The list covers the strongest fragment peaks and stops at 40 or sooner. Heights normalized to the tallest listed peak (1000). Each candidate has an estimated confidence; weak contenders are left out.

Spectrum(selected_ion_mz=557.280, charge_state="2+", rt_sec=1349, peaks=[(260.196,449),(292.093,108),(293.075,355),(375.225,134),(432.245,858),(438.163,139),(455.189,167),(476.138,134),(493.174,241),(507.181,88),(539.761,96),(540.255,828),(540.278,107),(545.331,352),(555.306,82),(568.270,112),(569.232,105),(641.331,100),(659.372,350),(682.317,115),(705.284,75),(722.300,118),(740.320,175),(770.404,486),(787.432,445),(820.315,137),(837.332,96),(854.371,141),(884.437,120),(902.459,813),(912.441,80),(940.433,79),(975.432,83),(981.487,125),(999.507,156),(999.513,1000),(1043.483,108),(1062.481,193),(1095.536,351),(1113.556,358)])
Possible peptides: {"NPDQNIGDLK": 0.99}
Intensity explained: 61%
Taxon: Caulobacter vibrioides
Marked peaks:
- y2, 260.196
- y3, 375.225
- y4, 432.245
- y5, 545.331
- y6, 659.372
- y7, 787.432
- y8, 902.459
- y9, 999.513
- b4, 455.189
- b5, 569.232
- b6, 682.317
- b8, 854.371
- y7-17, 770.404
- b4-17, 438.163
- b8-17, 837.332
- p, 1113.556
- PDQNI internal, 568.270

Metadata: Species sampled: Caulobacter vibrioides NA1000. Experimental condition: strain: NA1000; material: whole cells. The protease used was trypsin. Acquisition instrument: timsTOF Pro.